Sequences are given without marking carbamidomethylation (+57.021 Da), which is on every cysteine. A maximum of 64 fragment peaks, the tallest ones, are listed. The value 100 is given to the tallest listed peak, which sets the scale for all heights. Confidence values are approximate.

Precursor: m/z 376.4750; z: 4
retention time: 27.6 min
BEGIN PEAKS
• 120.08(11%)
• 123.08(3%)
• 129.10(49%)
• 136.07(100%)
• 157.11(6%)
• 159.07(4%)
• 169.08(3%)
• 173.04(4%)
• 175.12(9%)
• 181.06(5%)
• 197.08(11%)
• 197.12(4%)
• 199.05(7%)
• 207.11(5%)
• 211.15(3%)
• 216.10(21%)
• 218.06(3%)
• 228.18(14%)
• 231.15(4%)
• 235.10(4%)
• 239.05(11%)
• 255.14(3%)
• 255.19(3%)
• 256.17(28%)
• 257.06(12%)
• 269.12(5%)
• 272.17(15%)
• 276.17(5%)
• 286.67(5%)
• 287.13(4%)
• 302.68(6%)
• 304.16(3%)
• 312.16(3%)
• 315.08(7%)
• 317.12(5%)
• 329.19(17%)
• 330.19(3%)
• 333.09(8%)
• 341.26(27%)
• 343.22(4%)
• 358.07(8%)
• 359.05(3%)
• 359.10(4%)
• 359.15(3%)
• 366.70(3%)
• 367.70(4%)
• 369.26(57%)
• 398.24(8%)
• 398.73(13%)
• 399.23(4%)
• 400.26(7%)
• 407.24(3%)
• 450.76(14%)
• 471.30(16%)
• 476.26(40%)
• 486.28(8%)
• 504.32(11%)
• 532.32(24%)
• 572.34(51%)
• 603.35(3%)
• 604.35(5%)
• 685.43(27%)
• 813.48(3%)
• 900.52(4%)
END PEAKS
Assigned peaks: 175.12 [y1] | 272.17 [y2] | 400.26 [y3] | 471.30 [y4] | 572.34 [y5] | 286.67 [y5++] | 685.43 [y6] | 343.22 [y6++] | 813.48 [y7] | 407.24 [y7++] | 900.52 [y8] | 450.76 [y8++] | 486.28 [y9++] | 256.17 [b2] | 369.26 [b3] | 532.32 [b4] | 603.35 [b5] | 157.11 [y1-H2O] | 255.14 [y2-NH3] | 398.24 [y7-H2O++] | 398.73 [y7-NH3++] | 120.08 [b2-NH3++] | 228.18 [a2] | 341.26 [a3] | 504.32 [a4] | 159.07 [int AS] | 207.11 [int YA-CO] | 216.10 [int SQ] | 235.10 [int YA] | 269.12 [int ASQ-H2O] | 287.13 [int ASQ] | 136.07 [Imm-Y]
Match: RVIYASQITAKPR 99%
PTMs: none; Molecular formula: C67H115N21O18; Share of listed intensity explained: 67%; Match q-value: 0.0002; Protein: Elongation factor 2 (LOS1, Q9ASR1); Residues: 712-724; Taxon: Arabidopsis thaliana; Measured neutral mass: 1501.871 Da

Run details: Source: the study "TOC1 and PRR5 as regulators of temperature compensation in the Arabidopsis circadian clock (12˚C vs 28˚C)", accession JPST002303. Source species: Arabidopsis thaliana. Protease used: trypsin. Data were collected with HCD fragmentation on Orbitrap Exploris 480.